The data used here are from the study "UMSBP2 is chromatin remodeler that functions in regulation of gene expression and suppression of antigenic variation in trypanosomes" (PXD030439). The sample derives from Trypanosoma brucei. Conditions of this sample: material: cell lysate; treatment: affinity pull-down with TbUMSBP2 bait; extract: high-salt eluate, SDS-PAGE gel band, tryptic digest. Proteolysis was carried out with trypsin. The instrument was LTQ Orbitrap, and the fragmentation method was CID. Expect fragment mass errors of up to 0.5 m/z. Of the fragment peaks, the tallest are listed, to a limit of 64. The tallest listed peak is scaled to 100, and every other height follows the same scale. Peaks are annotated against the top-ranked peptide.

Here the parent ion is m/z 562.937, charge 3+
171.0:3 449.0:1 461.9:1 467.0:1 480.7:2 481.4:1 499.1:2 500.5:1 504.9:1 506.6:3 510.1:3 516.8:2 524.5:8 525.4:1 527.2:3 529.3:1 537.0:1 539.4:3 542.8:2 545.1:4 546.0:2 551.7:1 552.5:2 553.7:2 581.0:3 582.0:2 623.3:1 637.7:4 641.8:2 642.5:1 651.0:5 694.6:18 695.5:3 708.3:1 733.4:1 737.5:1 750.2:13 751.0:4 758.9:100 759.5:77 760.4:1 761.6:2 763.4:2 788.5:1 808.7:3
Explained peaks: y7++ 480.7 | y8++ +S 524.5 | y9++ +L 581.0 | y11++ +NI 694.6 | y12++ +E 758.9 | y13++ +V 808.7 | y13+++ 539.4 | b2+ +AV 171.0 | b5+ +ENI 527.2 | y12-H2O++ or y12-NH3++ 750.2
Best match: AVENILSWSENC(cam)HK - 0.99
Modified residues: carbamidomethylation on C12 | Elemental formula: C72H111N21O24S | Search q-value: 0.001 | Species: Trypanosoma brucei | Order not shown by the fragments: N4-I5, W8-K14